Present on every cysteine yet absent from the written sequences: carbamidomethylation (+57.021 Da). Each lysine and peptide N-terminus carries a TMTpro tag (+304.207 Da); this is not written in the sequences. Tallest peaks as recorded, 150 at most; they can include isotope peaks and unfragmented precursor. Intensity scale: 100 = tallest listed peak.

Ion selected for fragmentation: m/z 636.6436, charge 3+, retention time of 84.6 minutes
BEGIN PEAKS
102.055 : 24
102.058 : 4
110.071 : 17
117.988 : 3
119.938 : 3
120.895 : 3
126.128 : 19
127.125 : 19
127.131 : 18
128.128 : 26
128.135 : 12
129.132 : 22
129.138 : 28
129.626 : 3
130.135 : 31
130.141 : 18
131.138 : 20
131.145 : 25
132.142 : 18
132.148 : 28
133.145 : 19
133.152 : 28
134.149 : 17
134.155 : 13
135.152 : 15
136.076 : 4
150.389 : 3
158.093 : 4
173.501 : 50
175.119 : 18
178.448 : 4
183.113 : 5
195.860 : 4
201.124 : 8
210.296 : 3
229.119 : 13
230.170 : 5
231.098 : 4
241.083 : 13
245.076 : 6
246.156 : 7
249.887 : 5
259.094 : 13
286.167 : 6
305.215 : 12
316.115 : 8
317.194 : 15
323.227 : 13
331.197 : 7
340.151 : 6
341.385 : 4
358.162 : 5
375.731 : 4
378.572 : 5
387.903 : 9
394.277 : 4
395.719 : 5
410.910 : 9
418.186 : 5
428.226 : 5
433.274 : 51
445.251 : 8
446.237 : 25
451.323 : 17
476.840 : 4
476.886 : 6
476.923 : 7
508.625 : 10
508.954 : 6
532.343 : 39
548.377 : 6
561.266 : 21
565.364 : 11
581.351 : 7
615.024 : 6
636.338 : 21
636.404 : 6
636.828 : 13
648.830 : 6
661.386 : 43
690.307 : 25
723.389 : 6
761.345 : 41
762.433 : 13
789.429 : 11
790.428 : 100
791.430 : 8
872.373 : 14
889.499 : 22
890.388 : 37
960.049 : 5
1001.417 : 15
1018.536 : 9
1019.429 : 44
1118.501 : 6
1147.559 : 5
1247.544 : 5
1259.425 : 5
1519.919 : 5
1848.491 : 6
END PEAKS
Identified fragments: 175.119 is y1 +R | 246.156 is y2 +A | 317.194 is y3 +A | 446.237 is y4 +E | 561.266 is y5 +D | 690.307 is y6 +E | 761.345 is y7 +A | 890.388 is y8 +E | 1019.429 is y9 +E | 1118.501 is y10 +V | 1247.544 is y11 +E | 433.274 is b1 +Q | 532.343 is b2 +V | 661.386 is b3 +E | 790.428 is b4 +E | 889.499 is b5 +V | 1018.536 is b6 +E | 158.093 is y1-17 | 428.226 is y4-18 | 872.373 is y8-18 | 1001.417 is y9-18 | 762.433 is a4 | 201.124 is VE-28 internal | 229.119 is VE internal | 231.098 is EE-28 internal | 241.083 is EE-18 internal | 245.076 is ED internal | 259.094 is EE internal | 316.115 is AED internal | 340.151 is VEE-18 internal | 358.162 is VEE internal | 102.055 is imm(E) | 305.215 is cleaved tag | 126.128 is reporter | 127.125 is reporter | 127.131 is reporter | 128.128 is reporter | 128.135 is reporter | 129.132 is reporter | 129.138 is reporter | 130.135 is reporter | 130.141 is reporter | 131.138 is reporter | 131.145 is reporter | 132.142 is reporter | 132.148 is reporter | 133.145 is reporter | 133.152 is reporter | 134.149 is reporter | 134.155 is reporter | 135.152 is reporter | 791.430 is b4 M+1
Rank 1: QVEEVEEAEDEAAR (confident)
Modifications: only the fixed ones; Theoretical neutral mass: 1906.9081 Da; Explained intensity: 74%; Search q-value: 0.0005; Protein match: Tubulin--tyrosine ligase-like protein 12 (Ttll12, Q3UDE2); Species: Mus musculus; Measured neutral mass: 1906.909 Da; Cleavage: one end was not made by the enzyme; Order not fixed by the main ion series: none

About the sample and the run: Sample source (organism): Mus musculus. The enzyme used for digestion was trypsin. Measured on Orbitrap Fusion (HCD).